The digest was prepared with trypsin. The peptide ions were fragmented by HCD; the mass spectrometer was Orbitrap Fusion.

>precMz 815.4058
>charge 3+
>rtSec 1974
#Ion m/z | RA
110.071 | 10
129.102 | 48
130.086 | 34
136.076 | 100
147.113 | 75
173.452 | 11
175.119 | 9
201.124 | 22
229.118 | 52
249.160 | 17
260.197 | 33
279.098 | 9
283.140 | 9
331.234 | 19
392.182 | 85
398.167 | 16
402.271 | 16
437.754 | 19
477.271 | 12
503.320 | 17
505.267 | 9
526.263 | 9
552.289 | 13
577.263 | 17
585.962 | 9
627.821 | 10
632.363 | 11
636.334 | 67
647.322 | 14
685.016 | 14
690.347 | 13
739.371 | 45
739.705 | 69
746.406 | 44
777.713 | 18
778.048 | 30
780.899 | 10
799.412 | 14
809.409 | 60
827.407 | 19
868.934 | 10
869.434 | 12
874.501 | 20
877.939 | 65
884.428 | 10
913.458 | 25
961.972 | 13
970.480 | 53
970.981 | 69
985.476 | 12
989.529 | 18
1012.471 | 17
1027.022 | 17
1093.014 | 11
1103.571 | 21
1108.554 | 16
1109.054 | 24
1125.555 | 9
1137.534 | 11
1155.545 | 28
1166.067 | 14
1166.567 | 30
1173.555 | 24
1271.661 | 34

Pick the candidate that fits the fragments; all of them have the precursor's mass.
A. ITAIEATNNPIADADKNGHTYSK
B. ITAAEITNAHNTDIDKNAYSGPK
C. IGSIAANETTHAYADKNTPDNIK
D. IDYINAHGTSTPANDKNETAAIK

D fits best.

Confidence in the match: very high, 99%
Ion assignments: {"110.071": "immonium H", "129.102": "y1-H2O", "130.086": "y1-NH3", "136.076": "immonium Y", "147.113": "y1", "201.124": "a2", "229.118": "b2", "260.197": "y2", "279.098": "int(DY)", "283.140": "int(PAN)", "331.234": "y3", "392.182": "b3", "398.167": "int(PAND)", "402.271": "y4", "437.754": "y8 2+", "477.271": "a4", "503.320": "y5", "505.267": "b4", "526.263": "int(PANDK)", "552.289": "y10 2+", "627.821": "y12-NH3 2+", "632.363": "y6", "636.334": "y12 2+", "685.016": "y20 3+", "690.347": "b6", "739.371": "y21 3+", "739.705": "y21 3+ iso1", "746.406": "y7", "777.713": "y22 3+", "778.048": "y22 3+ iso1", "780.899": "y15 2+", "799.412": "a7", "809.409": "y16 2+", "827.407": "b7", "868.934": "y17-H2O 2+", "869.434": "y17-NH3 2+", "874.501": "y8", "877.939": "y17 2+", "884.428": "b8", "913.458": "y18 2+", "961.972": "y19-NH3 2+", "970.480": "y19 2+", "970.981": "y19 2+ iso1", "985.476": "b9", "989.529": "y9", "1027.022": "y20 2+", "1093.014": "b21 2+", "1103.571": "y10", "1108.554": "y21 2+", "1109.054": "y21 2+ iso1", "1155.545": "b11-H2O", "1166.067": "y22 2+", "1166.567": "y22 2+ iso1", "1173.555": "b11", "1271.661": "y12"}